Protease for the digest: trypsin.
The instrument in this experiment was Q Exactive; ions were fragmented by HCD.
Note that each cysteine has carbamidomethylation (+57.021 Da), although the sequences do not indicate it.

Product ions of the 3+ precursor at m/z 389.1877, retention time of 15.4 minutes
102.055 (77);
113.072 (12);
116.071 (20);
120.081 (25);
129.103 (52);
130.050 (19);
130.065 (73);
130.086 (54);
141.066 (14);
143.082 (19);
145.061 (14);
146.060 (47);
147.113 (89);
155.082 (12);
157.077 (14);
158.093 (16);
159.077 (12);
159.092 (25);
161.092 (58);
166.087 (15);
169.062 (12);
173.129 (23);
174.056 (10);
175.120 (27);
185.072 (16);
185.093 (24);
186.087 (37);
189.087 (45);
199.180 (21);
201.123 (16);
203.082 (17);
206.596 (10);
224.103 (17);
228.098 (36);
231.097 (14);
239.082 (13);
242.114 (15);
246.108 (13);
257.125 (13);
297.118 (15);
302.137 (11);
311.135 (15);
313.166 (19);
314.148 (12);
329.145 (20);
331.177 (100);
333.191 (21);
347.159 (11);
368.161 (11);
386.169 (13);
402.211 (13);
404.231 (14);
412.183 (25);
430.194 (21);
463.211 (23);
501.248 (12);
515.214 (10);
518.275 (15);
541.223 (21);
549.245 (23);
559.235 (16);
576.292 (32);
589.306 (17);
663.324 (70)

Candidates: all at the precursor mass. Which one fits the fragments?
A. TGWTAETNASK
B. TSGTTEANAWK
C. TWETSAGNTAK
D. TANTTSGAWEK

It's B: TSGTTEANAWK.

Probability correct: 99%
Ions assigned:
mz,ion
147.113,y1
102.055,imm. E
161.092,a2
130.086,y1-NH3
129.103,y1-H2O
189.087,b2
228.098,b3-H2O
159.092,imm. W
333.191,y2
430.194,b5-H2O
329.145,b4-H2O
589.306,y5
559.235,b6-H2O
518.275,y4
404.231,y3
386.169,internal-EANA
257.125,internal-ANA
246.108,b3
501.248,y4-NH3
347.159,b4